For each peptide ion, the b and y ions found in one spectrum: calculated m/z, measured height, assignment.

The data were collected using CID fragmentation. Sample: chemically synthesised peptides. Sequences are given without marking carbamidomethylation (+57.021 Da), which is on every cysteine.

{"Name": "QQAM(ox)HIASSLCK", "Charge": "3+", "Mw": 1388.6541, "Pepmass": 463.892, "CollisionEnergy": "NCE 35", "masses": [297.649, 363.174, 389.710, 398.692, 420.228, 442.208, 458.239, 507.260, 531.757, 567.276, 594.292, 612.256, 665.329], "heights": [60, 40, 100, 10, 10, 40, 999, 20, 80, 210, 130, 60, 110], "ion": ["y5^2+", "b6^2+", "y7^2+", "b7^2+", "y3", "b8^2+", "y8^2+", "y4", "y9^2+", "y10^2+", "y5", "b5", "y6"]}

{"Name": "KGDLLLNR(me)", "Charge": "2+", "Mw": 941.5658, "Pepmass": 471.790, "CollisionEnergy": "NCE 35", "masses": [186.124, 189.135, 301.151, 303.178, 379.232, 414.235, 416.262, 527.319, 529.346, 640.403, 642.430, 754.446, 757.457, 814.478], "heights": [40, 60, 200, 100, 10, 70, 390, 100, 360, 50, 430, 30, 210, 999], "ion": ["b2", "y1", "b3", "y2", "y6^2+", "b4", "y3", "b5", "y4", "b6", "y5", "b7", "y6", "y7"]}

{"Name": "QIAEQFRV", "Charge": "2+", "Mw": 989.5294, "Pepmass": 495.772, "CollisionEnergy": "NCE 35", "masses": [242.150, 274.187, 375.201, 421.256, 437.233, 549.314, 678.357, 749.394], "heights": [182, 545, 454, 726, 272, 999, 272, 636], "ion": ["b2", "y2", "y6^2+", "y3", "b7^2+", "y4", "y5", "y6"]}